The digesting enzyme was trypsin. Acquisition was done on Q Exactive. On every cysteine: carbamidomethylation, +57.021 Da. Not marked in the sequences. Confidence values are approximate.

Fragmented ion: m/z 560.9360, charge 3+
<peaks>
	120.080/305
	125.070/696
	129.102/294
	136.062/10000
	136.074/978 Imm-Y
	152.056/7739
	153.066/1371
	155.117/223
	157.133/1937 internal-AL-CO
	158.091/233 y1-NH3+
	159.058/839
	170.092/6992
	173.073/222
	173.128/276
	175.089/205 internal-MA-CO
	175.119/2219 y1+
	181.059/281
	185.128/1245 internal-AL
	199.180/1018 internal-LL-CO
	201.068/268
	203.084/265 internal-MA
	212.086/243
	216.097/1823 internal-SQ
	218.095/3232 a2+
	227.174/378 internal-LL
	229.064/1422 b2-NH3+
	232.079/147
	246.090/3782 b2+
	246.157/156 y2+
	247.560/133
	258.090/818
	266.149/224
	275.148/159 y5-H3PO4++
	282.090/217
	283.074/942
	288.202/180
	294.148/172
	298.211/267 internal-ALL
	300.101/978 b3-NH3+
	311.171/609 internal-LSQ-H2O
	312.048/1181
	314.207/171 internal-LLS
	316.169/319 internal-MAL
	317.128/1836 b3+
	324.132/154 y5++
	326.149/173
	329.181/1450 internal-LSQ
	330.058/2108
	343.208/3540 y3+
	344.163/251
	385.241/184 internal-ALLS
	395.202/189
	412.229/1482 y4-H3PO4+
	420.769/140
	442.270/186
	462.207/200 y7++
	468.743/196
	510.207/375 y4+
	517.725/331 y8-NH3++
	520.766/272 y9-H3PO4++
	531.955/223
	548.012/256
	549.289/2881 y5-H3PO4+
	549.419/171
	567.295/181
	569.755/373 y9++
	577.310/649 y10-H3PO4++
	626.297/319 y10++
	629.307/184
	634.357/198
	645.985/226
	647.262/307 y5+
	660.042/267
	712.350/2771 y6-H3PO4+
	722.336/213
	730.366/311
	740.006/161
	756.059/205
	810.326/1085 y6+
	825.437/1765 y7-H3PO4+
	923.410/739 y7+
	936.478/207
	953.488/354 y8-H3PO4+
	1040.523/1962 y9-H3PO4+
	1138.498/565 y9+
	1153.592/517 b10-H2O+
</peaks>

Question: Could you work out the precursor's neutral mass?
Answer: A neutral mass of 1679.786 Da follows from (m/z − 1.00728) × 3.

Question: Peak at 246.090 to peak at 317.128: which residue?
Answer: gap=71.038; residue=alanine (A); residue mass=71.037

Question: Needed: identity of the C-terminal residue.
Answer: R = arginine.

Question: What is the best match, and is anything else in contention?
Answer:
1. NMALLSQLYHS(+79.97)PAR, high, 99%

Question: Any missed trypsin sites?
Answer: Count: 0.